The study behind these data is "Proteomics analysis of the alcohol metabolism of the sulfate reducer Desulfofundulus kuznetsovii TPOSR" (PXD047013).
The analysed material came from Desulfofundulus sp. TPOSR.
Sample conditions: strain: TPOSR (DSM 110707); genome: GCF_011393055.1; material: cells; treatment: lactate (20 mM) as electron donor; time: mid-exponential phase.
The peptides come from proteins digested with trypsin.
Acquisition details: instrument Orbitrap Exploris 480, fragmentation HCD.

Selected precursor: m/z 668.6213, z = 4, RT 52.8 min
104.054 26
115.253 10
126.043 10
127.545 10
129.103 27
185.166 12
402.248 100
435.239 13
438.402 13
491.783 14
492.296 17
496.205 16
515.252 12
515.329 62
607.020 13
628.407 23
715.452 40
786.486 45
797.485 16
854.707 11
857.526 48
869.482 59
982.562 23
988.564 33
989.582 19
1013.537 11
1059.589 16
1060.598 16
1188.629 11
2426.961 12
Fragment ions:
ion	m/z
y4	402.248
y5 +L	515.329
y6 +L	628.407
y7 +S	715.452
y8 +A	786.486
y9 +A	857.526
y10 +M	988.564
y11 +A	1059.589
b9	869.482
b9(2+)	435.239
b10 +L	982.562
b10(2+)	491.783
b23-H2O(2+)	1013.537
a2	185.166
imm. M	104.054
y11 13C	1060.598
Candidate sequences:
* LVKEGEAAALVSAGSTGAAMAASLLGLGR (confidence 90%)
Chemical formula: C114H199N33O38S; Calculated monoisotopic mass: 2670.4375 Da; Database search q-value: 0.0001; Protein match: Phosphate acyltransferase (plsX, A0A1M6ELE4); Order taken from the database: L1-A9, V11-A18, G26-R29